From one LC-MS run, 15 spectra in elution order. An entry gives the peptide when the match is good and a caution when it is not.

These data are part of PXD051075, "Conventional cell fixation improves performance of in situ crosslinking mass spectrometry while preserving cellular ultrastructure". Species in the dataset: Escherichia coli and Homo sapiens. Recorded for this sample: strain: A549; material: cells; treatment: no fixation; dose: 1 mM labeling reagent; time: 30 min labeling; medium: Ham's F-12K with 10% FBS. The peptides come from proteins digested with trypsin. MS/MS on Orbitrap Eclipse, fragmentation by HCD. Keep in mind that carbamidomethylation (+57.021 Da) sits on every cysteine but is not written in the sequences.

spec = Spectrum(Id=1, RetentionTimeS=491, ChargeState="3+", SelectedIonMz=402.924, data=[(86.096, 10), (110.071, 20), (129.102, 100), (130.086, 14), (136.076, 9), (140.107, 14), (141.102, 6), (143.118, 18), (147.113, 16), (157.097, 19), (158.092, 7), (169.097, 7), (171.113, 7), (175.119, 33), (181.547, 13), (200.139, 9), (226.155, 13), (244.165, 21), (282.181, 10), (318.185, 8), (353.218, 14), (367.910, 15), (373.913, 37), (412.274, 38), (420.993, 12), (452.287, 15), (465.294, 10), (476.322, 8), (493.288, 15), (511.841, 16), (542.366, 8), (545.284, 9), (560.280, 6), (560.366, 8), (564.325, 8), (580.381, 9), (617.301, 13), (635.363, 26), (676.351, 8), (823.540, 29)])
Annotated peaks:
129.102 → y1-H2O
412.274 → y7 2+
373.913 → y10 3+
823.540 → y7
244.165 → y2
157.097 → a2
147.113 → y1
511.841 → y9 2+
452.287 → internal-PK[Propionyl]AV
130.086 → y1-NH3
353.218 → internal-PK[Propionyl]A
226.155 → y2-H2O
580.381 → internal-PK[Propionyl]AVK
476.322 → y8 2+
560.366 → y10 2+
542.366 → y5
Candidates, best first:
- SPAKPK[Propionyl]AVKPK 80%
- SPAKPKAVK[Propionyl]PK 5%
The doubt is over which residue is modified.

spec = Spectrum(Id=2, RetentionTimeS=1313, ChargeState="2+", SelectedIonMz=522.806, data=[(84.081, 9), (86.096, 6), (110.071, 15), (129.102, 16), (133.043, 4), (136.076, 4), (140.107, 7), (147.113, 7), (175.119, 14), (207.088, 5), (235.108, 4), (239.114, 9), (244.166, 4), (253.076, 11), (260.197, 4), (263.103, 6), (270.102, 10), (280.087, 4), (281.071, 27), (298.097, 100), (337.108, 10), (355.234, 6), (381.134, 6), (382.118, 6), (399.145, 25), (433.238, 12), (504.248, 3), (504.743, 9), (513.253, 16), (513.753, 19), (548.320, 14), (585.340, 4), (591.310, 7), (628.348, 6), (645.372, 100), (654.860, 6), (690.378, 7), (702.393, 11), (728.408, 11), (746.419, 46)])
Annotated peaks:
129.102 → y1-H2O
433.238 → y5
84.081 → K-NH3 immonium
690.378 → y8
591.310 → y7
147.113 → y1
355.234 → b3
Candidates, best first:
- VAK[Propionyl]VTGGAASK 40%

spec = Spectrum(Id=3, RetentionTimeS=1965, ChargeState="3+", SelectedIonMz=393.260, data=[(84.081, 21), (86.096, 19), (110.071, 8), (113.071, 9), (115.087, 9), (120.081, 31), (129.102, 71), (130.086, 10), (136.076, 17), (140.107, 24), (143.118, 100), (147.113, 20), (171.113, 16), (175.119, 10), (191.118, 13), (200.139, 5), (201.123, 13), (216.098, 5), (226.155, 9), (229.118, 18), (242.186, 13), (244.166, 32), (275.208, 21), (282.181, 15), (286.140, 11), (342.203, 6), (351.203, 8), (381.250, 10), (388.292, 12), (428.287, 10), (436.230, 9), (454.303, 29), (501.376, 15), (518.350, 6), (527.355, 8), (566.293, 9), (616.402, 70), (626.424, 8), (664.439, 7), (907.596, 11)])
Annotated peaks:
129.102 → y1-H2O
244.166 → y2
454.303 → y7 2+
84.081 → K-NH3 immonium
147.113 → y1
907.596 → y7
130.086 → y1-NH3
428.287 → y3
381.250 → internal-PK[Propionyl]V
115.087 → a2
226.155 → y2-H2O
527.355 → y4
626.424 → y5
351.203 → b4-NH3
664.439 → internal-PK[Propionyl]VVK[Propionyl]
518.350 → y8 2+
Candidates, best first:
- AAKPK[Propionyl]VVK[Propionyl]PK 90%
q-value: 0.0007

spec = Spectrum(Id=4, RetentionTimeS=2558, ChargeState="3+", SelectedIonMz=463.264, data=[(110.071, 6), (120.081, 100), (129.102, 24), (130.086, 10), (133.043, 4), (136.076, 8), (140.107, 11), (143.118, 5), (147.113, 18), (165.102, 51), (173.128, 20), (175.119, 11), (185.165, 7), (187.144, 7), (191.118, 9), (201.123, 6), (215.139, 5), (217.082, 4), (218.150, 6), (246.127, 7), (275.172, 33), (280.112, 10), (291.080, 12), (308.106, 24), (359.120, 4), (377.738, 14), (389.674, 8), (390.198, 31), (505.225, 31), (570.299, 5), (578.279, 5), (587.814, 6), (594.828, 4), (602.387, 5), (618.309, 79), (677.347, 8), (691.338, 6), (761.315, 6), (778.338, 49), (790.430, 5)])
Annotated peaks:
275.172 → y3
390.198 → y8-NH3 2+
129.102 → y1-H2O
147.113 → y1
130.086 → y1-NH3
136.076 → Y immonium
185.165 → a2
587.814 → y11 2+
110.071 → H immonium
201.123 → y2-NH3
218.150 → y2
Candidates, best first:
- LVK[Propionyl]GHAYSVTGAK picked at isotope +1 40%

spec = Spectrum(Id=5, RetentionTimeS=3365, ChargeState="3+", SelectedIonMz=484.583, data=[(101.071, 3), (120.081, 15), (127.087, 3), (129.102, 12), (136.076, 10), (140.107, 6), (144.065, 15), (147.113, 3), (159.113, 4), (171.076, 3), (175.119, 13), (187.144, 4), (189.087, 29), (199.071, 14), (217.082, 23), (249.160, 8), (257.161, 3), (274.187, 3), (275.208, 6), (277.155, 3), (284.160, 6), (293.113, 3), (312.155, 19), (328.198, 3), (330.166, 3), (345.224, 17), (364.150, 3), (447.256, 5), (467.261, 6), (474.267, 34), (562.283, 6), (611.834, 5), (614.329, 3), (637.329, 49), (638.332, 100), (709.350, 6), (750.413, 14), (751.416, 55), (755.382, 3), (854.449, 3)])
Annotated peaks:
120.081 → F immonium
129.102 → y1-H2O
275.208 → y2
562.283 → y5
709.350 → y6
467.261 → b4
447.256 → y4
127.087 → a2
147.113 → y1
101.071 → Q immonium
614.329 → b5
Candidates, best first:
- GPQK[Propionyl]FQFDGDKK picked at isotope +1 40%

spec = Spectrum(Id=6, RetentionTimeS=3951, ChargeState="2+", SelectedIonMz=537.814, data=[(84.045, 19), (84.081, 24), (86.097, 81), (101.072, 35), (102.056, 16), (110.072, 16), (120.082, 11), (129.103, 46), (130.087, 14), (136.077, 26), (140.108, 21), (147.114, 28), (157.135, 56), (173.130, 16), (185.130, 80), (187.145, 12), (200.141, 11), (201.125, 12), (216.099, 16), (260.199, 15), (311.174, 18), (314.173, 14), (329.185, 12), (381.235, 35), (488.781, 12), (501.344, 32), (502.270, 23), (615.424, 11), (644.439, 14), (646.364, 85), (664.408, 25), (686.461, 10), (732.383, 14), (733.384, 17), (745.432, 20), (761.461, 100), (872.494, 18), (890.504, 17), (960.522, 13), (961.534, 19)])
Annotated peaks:
761.461 → y6
86.097 → L/I immonium
185.130 → b2
157.135 → a2
129.103 → y1-H2O
381.235 → y6 2+
501.344 → y4
147.114 → y1
136.077 → Y immonium
664.408 → y5
84.081 → K-NH3 immonium
502.270 → internal-PYGK[Propionyl]
961.534 → y8
84.045 → E-H2O immonium
872.494 → y7-H2O
890.504 → y7
102.056 → E immonium
260.199 → y2
130.087 → y1-NH3
314.173 → b3
Candidates, best first:
- LAEPYGK[Propionyl]IK 90%
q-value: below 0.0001

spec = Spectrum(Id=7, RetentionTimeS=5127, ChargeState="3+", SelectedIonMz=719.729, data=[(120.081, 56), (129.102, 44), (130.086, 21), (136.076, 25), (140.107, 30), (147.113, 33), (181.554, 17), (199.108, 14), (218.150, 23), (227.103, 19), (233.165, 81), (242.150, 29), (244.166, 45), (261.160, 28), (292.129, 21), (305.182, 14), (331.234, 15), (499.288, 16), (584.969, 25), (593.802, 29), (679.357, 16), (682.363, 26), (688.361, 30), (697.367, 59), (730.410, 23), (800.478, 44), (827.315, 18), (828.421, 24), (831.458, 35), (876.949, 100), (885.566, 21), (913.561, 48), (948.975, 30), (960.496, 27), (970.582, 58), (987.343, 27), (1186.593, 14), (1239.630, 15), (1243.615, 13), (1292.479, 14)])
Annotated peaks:
970.582 → b9
913.561 → b8
244.166 → y2
129.102 → y1-H2O
800.478 → b7
831.458 → y9
147.113 → y1
593.802 → y12 2+
242.150 → internal-ALG
960.496 → y10
730.410 → y8
885.566 → a8
130.086 → y1-NH3
1186.593 → y12
1243.615 → y13
Candidates, best first:
- K[Propionyl]PRPPPALGPEETSASAGLPK picked at isotope +1 35%

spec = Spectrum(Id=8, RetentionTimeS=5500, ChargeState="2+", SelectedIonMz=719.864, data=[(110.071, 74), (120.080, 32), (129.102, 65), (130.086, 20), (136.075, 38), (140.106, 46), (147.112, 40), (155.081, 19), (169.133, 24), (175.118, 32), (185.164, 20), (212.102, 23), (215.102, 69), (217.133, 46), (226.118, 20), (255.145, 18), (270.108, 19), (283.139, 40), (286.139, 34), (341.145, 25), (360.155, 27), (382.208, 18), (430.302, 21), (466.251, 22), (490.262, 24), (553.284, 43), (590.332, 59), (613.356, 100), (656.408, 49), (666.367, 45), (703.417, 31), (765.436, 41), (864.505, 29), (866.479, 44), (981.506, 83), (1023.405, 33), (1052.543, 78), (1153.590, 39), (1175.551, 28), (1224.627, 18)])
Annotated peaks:
981.506 → y7
1052.543 → y8
215.102 → b2
129.102 → y1-H2O
590.332 → y4
866.479 → y6
147.112 → y1
1153.590 → y9
136.075 → Y immonium
286.139 → b3
703.417 → y5
430.302 → y3
130.086 → y1-NH3
1224.627 → y10
Candidates, best first:
- VDATADYICK[Propionyl]VK 90%
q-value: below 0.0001

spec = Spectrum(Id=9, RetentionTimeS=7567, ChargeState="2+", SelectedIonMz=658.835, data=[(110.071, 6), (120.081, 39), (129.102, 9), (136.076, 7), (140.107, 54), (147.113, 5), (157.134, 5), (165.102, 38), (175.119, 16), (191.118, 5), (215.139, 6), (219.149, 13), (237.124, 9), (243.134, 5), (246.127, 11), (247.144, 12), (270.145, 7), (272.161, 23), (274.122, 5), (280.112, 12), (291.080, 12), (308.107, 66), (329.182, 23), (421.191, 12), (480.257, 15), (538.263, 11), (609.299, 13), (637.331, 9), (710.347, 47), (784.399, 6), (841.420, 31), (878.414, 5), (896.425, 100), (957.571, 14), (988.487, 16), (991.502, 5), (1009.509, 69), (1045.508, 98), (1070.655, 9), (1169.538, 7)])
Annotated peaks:
1045.508 → y9
120.081 → F immonium
841.420 → y7
272.161 → b2
329.182 → b3
175.119 → y1
988.487 → y8
538.263 → y4
637.331 → y5
784.399 → y6
Candidates, best first:
- SK[Propionyl]GFGFVSFER 85%
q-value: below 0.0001

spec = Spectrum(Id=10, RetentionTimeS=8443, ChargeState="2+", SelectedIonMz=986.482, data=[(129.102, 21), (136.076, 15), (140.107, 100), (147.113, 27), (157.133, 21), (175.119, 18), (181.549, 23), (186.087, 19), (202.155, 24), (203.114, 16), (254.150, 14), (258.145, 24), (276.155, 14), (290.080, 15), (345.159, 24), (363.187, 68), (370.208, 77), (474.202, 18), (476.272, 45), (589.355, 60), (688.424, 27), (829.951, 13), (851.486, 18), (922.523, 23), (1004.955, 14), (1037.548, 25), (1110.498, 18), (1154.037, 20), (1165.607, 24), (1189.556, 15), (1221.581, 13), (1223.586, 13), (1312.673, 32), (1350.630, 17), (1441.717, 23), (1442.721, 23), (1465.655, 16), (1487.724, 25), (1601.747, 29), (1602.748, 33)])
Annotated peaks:
370.208 → b3
363.187 → y3
589.355 → y5
476.272 → y4
1602.748 → y13 13C
1312.673 → y11
1601.747 → y13
688.424 → y6
147.113 → y1
1037.548 → y9
1165.607 → y10
258.145 → y2-H2O
345.159 → internal-K[Propionyl]C
922.523 → y8
1442.721 → y12 13C
1441.717 → y12
129.102 → y1-H2O
186.087 → b2
474.202 → internal-K[Propionyl]CE
851.486 → y7
290.080 → internal-CE
136.076 → Y immonium
276.155 → y2
Candidates, best first:
- GQK[Propionyl]CEFQDAYVLLSEK picked at isotope +1 90%
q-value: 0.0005

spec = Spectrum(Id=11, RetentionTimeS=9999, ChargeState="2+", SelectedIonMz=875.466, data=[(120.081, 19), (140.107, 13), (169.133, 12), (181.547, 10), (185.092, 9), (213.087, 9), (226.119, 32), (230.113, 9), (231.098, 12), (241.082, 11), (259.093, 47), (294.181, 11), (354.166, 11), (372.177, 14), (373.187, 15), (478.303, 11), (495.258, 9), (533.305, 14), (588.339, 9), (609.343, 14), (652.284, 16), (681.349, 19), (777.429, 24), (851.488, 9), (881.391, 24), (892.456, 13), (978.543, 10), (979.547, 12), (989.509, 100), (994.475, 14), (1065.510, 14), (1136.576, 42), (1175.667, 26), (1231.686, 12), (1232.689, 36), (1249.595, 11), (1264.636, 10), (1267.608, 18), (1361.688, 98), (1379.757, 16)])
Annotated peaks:
259.093 → b2
120.081 → F immonium
609.343 → y4
372.177 → b3
1231.686 → y10
979.547 → y7 13C
231.098 → a2
478.303 → y3
241.082 → b2-H2O
354.166 → b3-H2O
294.181 → y2
978.543 → y7
Candidates, best first:
- EEIFGPVQQIMK[Propionyl]FK 90%
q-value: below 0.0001

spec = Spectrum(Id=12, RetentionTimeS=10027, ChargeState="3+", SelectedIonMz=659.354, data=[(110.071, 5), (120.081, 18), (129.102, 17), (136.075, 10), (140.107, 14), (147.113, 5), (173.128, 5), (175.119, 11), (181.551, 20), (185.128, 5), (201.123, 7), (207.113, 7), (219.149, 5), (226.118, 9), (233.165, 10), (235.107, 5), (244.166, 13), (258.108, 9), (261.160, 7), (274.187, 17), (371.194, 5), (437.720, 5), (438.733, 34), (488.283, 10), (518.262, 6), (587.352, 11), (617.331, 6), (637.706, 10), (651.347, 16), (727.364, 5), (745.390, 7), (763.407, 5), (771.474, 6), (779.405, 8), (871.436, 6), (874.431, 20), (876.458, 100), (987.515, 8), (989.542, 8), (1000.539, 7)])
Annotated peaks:
876.458 → y6
438.733 → y6 2+
874.431 → b8
120.081 → F immonium
651.347 → y4
175.119 → y1
488.283 → y3
233.165 → a2
136.075 → Y immonium
258.108 → internal-QE
226.118 → internal-PQ
989.542 → y7
779.405 → y5
987.515 → b9
745.390 → b7
261.160 → b2
518.262 → b5
617.331 → b6
371.194 → internal-QEL
Candidates, best first:
- LFADAVQELLPQYK[Propionyl]ER 90%
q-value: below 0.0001

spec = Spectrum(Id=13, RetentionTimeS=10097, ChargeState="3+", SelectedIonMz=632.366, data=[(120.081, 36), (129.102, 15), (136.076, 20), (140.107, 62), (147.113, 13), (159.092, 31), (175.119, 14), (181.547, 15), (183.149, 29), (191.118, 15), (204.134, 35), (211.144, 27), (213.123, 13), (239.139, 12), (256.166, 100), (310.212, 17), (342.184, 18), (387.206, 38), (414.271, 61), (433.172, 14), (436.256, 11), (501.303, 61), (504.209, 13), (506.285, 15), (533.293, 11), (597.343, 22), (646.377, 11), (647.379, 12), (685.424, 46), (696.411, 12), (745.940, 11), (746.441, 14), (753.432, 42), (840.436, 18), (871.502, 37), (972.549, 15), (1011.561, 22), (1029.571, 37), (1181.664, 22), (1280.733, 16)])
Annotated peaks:
256.166 → b2
501.303 → y5
414.271 → y4
685.424 → y6
753.432 → b7
387.206 → b3
1029.571 → y9
871.502 → y7
204.134 → y2
159.092 → W immonium
183.149 → internal-PI-CO
211.144 → internal-PI
1181.664 → y11-H2O
597.343 → b5
1011.561 → y9-H2O
342.184 → internal-MPI
310.212 → internal-PIV
1280.733 → y12-H2O
972.549 → y8
506.285 → y9-H2O 2+
129.102 → y1-H2O
746.441 → y14-H2O 2+ 13C
147.113 → y1
239.139 → b2-NH3
696.411 → b6
745.940 → y14-H2O 2+
436.256 → y7 2+
Candidates, best first:
- AK[Propionyl]MPIVGLGTWK[Propionyl]SPLGK 90%
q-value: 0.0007

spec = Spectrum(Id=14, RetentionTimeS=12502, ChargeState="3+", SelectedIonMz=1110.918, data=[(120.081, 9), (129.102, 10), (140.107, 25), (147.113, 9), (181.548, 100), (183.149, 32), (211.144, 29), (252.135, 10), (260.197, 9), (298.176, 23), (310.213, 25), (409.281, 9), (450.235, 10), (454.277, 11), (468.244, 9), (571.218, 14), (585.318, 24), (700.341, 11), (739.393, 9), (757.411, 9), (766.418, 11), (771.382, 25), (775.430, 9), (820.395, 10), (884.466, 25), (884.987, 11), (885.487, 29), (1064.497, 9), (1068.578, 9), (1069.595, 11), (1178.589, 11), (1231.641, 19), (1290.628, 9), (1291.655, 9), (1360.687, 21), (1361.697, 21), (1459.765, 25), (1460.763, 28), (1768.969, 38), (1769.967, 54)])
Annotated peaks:
1769.967 → y15 13C
1768.969 → y15
885.487 → y15 2+ 13C
1460.763 → y12 13C
310.213 → internal-VPL
884.466 → y8
1459.765 → y12
771.382 → y7
585.318 → y5
298.176 → internal-PLS
1361.697 → y11 13C
1360.687 → y11
1231.641 → y10
700.341 → y6
454.277 → y4
884.987 → y15 2+
129.102 → y1-H2O
252.135 → b3-H2O
409.281 → internal-VPLV
147.113 → y1
260.197 → y2
1068.578 → y9
757.411 → b8
739.393 → b8-H2O
Candidates, best first:
- ATPLSSTVTLSMSADVPLVVEYK[Propionyl]IADMGHLK picked at isotope +1 40%

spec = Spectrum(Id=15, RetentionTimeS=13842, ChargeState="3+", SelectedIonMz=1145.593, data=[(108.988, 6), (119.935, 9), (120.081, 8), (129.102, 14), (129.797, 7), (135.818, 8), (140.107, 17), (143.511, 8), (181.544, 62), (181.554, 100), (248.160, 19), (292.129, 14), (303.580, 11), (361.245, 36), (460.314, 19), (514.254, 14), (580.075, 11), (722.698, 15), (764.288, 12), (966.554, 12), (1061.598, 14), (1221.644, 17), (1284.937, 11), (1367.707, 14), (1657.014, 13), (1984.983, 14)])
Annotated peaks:
361.245 → y3
460.314 → y4
248.160 → y2
1221.644 → y11
129.102 → y1-H2O
1367.707 → b14
514.254 → internal-PITSD
1061.598 → y10
120.081 → F immonium
Candidates, best first:
- LAPITSDPTEATAVGAVEASFK[Propionyl]CCSGAIIVLTK picked at isotope +1 40%